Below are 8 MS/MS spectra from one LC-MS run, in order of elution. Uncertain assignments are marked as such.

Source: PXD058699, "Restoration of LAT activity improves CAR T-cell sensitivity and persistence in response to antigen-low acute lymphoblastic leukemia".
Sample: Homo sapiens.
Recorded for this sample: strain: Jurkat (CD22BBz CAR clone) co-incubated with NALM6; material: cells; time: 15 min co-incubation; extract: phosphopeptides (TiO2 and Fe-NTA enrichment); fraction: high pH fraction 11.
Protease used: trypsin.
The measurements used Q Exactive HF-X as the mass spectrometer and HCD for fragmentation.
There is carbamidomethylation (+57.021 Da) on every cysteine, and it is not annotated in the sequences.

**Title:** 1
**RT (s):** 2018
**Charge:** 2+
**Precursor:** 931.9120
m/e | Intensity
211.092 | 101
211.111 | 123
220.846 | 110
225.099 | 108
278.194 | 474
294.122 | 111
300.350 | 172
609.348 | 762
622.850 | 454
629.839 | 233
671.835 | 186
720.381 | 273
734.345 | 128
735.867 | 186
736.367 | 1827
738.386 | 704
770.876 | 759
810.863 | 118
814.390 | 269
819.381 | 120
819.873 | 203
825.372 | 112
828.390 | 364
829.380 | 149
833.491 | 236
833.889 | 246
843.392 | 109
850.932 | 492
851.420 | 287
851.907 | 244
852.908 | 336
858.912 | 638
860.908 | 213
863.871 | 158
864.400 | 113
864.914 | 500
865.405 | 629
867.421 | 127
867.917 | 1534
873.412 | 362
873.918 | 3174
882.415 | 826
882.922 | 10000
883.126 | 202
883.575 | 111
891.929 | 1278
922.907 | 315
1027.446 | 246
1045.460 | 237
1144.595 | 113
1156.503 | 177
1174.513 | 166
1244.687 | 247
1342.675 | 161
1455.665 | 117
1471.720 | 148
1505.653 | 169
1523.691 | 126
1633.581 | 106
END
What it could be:
- HSS(ph)PTEER(+6)DEPAYPR(+6) | almost certain
Observed mass: 1861.809 Da
Annotation: b2 (225.099) | y2 (278.194) | b3-H3PO4 (294.122) | y5 (609.348) | y6-H2O (720.381) | internal-PTEER(+6)D (734.345) | y12++ (736.367) | y6 (738.386) | y13-H3PO4++ (770.876) | y13-H2O++ (810.863) | y14-H3PO4++ (814.390) | y13++ (819.873) | prec-H3PO4++ (882.922) | prec-H2O++ (922.907) | b9-H3PO4 (1027.446) | y9 (1144.595) | b10-H3PO4 (1156.503) | y12 (1471.720)

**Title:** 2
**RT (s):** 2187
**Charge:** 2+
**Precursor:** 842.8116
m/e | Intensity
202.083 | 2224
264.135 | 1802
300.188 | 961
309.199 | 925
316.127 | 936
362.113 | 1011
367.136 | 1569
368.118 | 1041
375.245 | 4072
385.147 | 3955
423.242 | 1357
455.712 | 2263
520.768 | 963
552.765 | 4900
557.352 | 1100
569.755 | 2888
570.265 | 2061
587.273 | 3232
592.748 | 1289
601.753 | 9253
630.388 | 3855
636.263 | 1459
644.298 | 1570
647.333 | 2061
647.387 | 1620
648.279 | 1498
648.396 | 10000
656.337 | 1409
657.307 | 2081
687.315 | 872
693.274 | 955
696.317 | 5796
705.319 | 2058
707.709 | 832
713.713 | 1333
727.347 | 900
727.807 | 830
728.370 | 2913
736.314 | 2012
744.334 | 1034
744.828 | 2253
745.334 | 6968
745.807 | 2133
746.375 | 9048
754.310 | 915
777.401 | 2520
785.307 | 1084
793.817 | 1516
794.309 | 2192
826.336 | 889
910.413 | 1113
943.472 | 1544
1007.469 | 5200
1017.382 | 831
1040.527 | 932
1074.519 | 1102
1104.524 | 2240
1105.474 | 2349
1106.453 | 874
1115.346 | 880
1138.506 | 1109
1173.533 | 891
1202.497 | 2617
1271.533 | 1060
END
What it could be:
- NSNS(ph)PPS(ph)PSSM(ox)NQR(+6) | highly likely
- NSNS(ph)PPSPS(ph)SM(ox)NQR(+6) | less likely
Observed mass: 1683.609 Da
Annotation for the first candidate: b2 (202.083) | y2 (309.199) | b3 (316.127) | internal-S(ph)PP (362.113) | b4-H3PO4 (385.147) | y3 (423.242) | y8-H3PO4++ (455.712) | y10-H3PO4++ (552.765) | y10-CH4SO++ (569.755) | y10-H2O++ (592.748) | y10++ (601.753) | y11-H3PO4++ (636.263) | y5 (657.307) | y12-H3PO4++ (693.274) | y6 (744.334) | y7-CH4SO (777.401) | prec-H3PO4++ (793.817) | y8-H3PO4 (910.413) | y9-H3PO4 (1007.469) | b10-H3PO4 (1017.382) | y10-H3PO4 (1104.524) | b10 (1115.346) | y10-CH4SO (1138.506) | y10 (1202.497) | y11-H3PO4 (1271.533)

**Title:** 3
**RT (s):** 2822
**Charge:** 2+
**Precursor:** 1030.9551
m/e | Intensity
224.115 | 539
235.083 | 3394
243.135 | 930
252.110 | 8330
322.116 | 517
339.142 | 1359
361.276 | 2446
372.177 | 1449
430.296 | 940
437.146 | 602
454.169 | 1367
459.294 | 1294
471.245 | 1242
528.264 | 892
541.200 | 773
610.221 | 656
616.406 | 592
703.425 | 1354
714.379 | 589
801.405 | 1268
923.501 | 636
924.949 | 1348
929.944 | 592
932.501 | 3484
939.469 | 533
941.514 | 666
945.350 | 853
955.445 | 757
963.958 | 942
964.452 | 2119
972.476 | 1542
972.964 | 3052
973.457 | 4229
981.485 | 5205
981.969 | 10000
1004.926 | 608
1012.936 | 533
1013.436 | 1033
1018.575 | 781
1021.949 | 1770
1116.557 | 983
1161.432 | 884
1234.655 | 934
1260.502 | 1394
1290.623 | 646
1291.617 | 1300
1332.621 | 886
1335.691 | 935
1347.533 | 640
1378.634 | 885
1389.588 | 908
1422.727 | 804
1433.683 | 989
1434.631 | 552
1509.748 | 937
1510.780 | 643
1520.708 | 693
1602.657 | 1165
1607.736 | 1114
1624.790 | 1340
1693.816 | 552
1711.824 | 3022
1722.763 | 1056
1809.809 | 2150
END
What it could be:
- NHSDSSTSESEVSSVS(ph)PLK(+4) | almost certain
Observed mass: 2059.896 Da
Annotation: a2 (224.115) | b2-NH3 (235.083) | b2 (252.110) | b3-NH3 (322.116) | b3 (339.142) | y3 (361.276) | y4-H3PO4 (430.296) | b4-NH3 (437.146) | b4 (454.169) | b5 (541.200) | b6-H2O (610.221) | y7-H3PO4 (703.425) | y6 (714.379) | y7 (801.405) | y18-H3PO4++ (924.949) | b9 (945.350) | prec-H3PO4++ (981.969) | y10-H3PO4 (1018.575) | prec-H2O++ (1021.949) | y10 (1116.557) | b11 (1161.432) | y12-H3PO4 (1234.655) | b12 (1260.502) | y12 (1332.621) | y13-H3PO4 (1335.691) | b13 (1347.533) | y14-H3PO4 (1422.727) | y13 (1433.683) | y15-H3PO4 (1509.748) | y14 (1520.708) | b16-H3PO4 (1602.657) | y15 (1607.736) | y16-H3PO4 (1624.790) | y17-H3PO4 (1711.824) | y16 (1722.763) | y17 (1809.809)

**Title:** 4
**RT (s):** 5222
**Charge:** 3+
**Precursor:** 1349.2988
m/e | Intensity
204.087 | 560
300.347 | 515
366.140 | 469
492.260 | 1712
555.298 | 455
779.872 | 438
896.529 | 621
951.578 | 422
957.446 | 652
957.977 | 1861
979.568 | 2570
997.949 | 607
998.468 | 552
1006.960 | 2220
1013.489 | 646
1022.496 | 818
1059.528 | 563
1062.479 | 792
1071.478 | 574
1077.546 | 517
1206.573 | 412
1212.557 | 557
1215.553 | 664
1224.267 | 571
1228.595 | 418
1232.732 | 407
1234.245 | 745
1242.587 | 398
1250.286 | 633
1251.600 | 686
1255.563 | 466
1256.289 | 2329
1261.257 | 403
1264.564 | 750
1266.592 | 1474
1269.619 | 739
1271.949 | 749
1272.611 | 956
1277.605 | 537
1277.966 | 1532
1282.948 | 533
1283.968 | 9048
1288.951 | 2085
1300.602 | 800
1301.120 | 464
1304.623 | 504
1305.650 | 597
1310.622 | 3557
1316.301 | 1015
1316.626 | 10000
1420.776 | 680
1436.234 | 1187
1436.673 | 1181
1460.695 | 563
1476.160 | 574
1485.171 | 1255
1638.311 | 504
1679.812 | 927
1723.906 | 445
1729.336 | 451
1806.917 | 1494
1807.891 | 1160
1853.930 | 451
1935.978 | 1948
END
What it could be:
- T(ph)PPR(+6)DLPTIPGVTSPSSDEPPMEASQSHLR(+6)NS(ph)PEDK(+4) | more likely than not
- T(ph)PPR(+6)DLPTIPGVTSPSSDEPPMEASQS(ph)HLR(+6)NSPEDK(+4) | less likely
Observed mass: 4044.875 Da
Annotation for the first candidate: y4 (492.260) | b5-H3PO4 (555.298) | y13++ (779.872) | y17-H3PO4++ (957.977) | b9-H3PO4 (979.568) | y17-H2O++ (997.949) | y17++ (1006.960) | y18-H3PO4++ (1022.496) | b9-H2O (1059.528) | y18-H2O++ (1062.479) | y18++ (1071.478) | b9 (1077.546) | y22-H3PO4++ (1215.553) | b12-H3PO4 (1232.732) | y10-NH3 (1255.563) | y22++ (1264.564) | y10 (1272.611) | y35+++ (1288.951) | prec-H3PO4+++ (1316.626) | b14-H3PO4 (1420.776) | y27-H2O++ (1476.160) | y27++ (1485.171) | b18-H3PO4 (1806.917) | b19-H3PO4 (1935.978)

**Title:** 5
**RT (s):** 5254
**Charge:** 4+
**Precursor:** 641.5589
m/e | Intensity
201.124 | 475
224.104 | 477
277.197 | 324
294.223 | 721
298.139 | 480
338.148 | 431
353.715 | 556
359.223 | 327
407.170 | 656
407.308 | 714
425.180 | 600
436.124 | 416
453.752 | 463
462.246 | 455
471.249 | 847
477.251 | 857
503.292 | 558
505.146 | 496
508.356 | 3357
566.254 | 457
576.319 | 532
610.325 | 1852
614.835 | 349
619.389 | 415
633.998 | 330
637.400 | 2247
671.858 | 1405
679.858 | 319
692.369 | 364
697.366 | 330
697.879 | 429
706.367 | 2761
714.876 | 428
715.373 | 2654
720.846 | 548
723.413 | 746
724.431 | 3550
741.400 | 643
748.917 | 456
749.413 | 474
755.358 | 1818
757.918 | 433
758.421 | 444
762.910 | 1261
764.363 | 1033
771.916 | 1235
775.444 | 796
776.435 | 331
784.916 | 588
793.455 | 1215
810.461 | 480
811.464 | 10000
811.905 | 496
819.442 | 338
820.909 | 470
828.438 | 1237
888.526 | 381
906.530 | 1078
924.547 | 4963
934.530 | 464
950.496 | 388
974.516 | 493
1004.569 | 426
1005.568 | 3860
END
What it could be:
- S(ph)PGTGPSPFSSSLGHLNHLGGSLDR(+6) | more likely than not
- SPGTGPS(ph)PFSSSLGHLNHLGGSLDR(+6) | less likely
Observed mass: 2562.206 Da
Annotation for the first candidate: b3-H3PO4 (224.104) | b7-H3PO4 (566.254) | y6 (610.325) | y18+++ (633.998) | y13++ (697.879) | y7 (723.413) | y14++ (741.400) | y15++ (784.916) | y16++ (828.438) | y18++ (950.496) | y9 (974.516)

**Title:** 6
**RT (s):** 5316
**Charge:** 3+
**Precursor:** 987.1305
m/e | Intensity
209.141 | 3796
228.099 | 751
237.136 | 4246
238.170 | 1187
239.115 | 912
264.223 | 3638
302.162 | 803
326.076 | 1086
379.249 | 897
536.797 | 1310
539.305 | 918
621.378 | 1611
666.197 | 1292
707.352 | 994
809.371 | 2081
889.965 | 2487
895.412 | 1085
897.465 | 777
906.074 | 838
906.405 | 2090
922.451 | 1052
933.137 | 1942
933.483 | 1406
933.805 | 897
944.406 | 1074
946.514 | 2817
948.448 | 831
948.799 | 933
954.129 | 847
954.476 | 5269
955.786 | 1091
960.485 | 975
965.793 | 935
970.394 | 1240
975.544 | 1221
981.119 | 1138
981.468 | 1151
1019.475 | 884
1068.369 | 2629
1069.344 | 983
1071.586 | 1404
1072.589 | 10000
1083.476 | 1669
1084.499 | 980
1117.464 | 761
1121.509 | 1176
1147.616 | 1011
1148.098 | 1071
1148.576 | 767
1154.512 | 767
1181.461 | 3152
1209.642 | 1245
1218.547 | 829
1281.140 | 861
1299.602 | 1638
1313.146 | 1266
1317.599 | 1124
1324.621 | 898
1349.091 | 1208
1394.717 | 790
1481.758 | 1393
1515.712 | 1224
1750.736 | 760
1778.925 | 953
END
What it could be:
- HVM(ox)S(ph)DSSLDLPTVSGQHPPAADIEDLK(+4) | more likely than not
Observed mass: 2958.370 Da
Annotation: a2 (209.141) | b2 (237.136) | y2 (264.223) | y3 (379.249) | y10++ (536.797) | y5 (621.378) | b5 (666.197) | y17++ (889.965) | b17-H3PO4++ (895.412) | b17++ (944.406) | y18++ (946.514) | prec-H3PO4+++ (954.476) | prec-CH4SO+++ (965.793) | b9-H3PO4 (970.394) | y9 (975.544) | prec-H2O+++ (981.119) | prec-NH3+++ (981.468) | b9 (1068.369) | y10 (1072.589) | b10-H3PO4 (1083.476) | b10-CH4SO (1117.464) | y22++ (1147.616) | b10 (1181.461) | y11 (1209.642) | b25-H3PO4++ (1299.602) | y25-H3PO4++ (1313.146) | y13 (1394.717) | y14 (1481.758) | b16 (1750.736) | y17 (1778.925)

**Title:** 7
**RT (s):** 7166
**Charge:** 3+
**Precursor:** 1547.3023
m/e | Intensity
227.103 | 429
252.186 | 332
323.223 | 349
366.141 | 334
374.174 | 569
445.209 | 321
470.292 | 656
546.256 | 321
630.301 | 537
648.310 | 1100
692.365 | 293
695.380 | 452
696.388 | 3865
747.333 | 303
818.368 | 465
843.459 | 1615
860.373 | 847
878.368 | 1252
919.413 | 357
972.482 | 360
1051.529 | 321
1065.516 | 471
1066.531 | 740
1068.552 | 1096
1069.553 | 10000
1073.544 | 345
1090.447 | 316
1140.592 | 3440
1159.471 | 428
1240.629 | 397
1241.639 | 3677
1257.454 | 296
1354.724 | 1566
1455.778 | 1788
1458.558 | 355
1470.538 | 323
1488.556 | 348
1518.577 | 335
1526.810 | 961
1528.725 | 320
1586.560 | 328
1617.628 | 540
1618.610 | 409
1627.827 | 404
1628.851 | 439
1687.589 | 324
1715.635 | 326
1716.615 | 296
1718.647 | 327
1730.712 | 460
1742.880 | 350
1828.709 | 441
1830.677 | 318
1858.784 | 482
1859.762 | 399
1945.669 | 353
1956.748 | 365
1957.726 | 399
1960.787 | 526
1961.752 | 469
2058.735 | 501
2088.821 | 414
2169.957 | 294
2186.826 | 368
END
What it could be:
- DDPPTHSQPDS(ph)DDEAEEIQWS(ph)DDENTATLTAPEFPEFATK(+4) | highly likely
- DDPPTHSQPDS(ph)DDEAEEIQWSDDENT(ph)ATLTAPEFPEFATK(+4) | less likely
Observed mass: 4638.885 Da
Annotation for the first candidate: internal-PE (227.103) | y2 (252.186) | y3 (323.223) | internal-PEF (374.174) | internal-APEF (445.209) | y4 (470.292) | internal-PEFAT (546.256) | internal-PPTHSQ (648.310) | y6 (696.388) | internal-PEFPEF (747.333) | y7 (843.459) | b8 (878.368) | y9 (1069.553) | b10 (1090.447) | y10 (1140.592) | b11-H3PO4 (1159.471) | y11 (1241.639) | b11 (1257.454) | y12 (1354.724) | y13 (1455.778) | b14-H3PO4 (1518.577) | y14 (1526.810) | b15 (1687.589) | b16-H3PO4 (1718.647) | b17 (1945.669) | b18-H3PO4 (1960.787) | b18 (2058.735) | b19-H3PO4 (2088.821) | b19 (2186.826)

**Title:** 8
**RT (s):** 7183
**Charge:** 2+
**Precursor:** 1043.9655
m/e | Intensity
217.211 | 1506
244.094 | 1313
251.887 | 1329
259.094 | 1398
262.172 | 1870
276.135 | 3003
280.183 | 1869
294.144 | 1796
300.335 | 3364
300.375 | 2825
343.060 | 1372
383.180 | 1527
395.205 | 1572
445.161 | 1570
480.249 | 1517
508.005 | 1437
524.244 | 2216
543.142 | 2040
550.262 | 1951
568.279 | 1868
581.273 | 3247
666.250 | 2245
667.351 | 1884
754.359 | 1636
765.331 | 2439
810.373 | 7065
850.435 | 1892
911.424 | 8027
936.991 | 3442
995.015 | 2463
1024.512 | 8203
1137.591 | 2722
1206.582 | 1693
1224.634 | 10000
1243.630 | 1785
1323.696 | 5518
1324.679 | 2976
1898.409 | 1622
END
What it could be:
- S(ph)TS(ph)QSIVSLLTGTAGEDEK(+4) | less likely
- STS(ph)QS(ph)IVSLLTGTAGEDEK(+4) | less likely
- S(ph)TSQS(ph)IVSLLTGTAGEDEK(+4) | less likely
- ST(ph)SQS(ph)IVSLLTGTAGEDEK(+4) | less likely
Observed mass: 2085.916 Da
Annotation for the first candidate: y2-H2O (262.172) | y2 (280.183) | y3 (395.205) | y4 (524.244) | y5 (581.273) | b6-H3PO4 (666.250) | b7-H3PO4 (765.331) | y8 (810.373) | y9 (911.424) | y10 (1024.512) | y11 (1137.591) | y12 (1224.634) | y13 (1323.696)